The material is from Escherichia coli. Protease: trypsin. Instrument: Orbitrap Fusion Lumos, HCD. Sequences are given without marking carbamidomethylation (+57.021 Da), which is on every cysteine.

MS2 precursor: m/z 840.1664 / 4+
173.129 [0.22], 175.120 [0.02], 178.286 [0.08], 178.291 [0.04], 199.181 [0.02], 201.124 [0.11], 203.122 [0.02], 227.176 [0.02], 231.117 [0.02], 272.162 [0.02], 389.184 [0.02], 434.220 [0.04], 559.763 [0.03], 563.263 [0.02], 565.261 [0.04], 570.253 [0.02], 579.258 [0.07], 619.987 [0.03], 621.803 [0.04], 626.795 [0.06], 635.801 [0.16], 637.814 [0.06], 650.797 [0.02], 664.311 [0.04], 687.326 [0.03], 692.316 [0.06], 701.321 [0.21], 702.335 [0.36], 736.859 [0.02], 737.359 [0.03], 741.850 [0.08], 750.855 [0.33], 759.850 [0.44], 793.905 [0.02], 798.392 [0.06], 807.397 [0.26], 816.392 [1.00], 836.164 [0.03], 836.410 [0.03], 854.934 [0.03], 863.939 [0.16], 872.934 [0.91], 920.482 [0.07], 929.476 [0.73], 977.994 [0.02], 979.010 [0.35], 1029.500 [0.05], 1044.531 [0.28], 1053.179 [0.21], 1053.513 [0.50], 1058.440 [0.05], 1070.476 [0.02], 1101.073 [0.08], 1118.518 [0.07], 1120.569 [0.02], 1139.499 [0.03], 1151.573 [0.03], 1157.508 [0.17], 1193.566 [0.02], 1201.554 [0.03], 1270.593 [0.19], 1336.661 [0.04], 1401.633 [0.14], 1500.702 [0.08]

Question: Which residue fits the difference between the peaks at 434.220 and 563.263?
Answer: The observed gap, 129.043, agrees with the residue mass of glutamate (E), 129.043.

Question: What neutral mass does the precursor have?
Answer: Subtract 1.00728 from the m/z and multiply the result by 4: 3356.636 Da.

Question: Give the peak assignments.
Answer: 175.120 -> y1 +R, 434.220 -> y3 +MQ, 563.263 -> y4 +E, 664.311 -> y5 +T, 1118.518 -> y9, 559.763 -> y9++, 637.814 -> y10++ +R, 702.335 -> y11++ +E, 759.850 -> y12++ +D, 816.392 -> y13++ +I, 872.934 -> y14++ +L, 929.476 -> y15++ +L, 619.987 -> y15+++, 979.010 -> y16++ +V, 1044.531 -> y17++ +M, 1101.073 -> y18++ +L, 1336.661 -> y22++, 1029.500 -> y25+++ +YNH, 1053.179 -> y26+++ +A, 201.124 -> b2 +SI, 272.162 -> b3 +A, 1058.440 -> b9, 1157.508 -> b10 +V, 579.258 -> b10++, 1270.593 -> b11 +L, 635.801 -> b11++, 1401.633 -> b12 +M, 701.321 -> b12++, 1500.702 -> b13 +V, 750.855 -> b13++, 807.397 -> b14++ +L, 863.939 -> b15++ +L, 920.482 -> b16++ +I, 977.994 -> b17++ +D, 1120.569 -> b19++ +ER, 1139.499 -> b10-H2O, 570.253 -> b10-H2O++, 626.795 -> b11-H2O++, 692.316 -> b12-H2O++, 741.850 -> b13-H2O++, 798.392 -> b14-H2O++, 854.934 -> b15-H2O++, 173.129 -> a2, 199.181 -> internal LL-CO, 203.122 -> internal MV-CO, 227.176 -> internal LL, 231.117 -> internal MV, 1053.513 -> y26+++ M+1

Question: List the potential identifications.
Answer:
  SIAYNHPDCVLMVLLIDERPEEVTEMQR (confident)

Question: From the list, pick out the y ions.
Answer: y1, y3, y4, y5, y9, y10, y11, y12, y13, y14, y15, y16, y17, y18, y22, y25 and y26.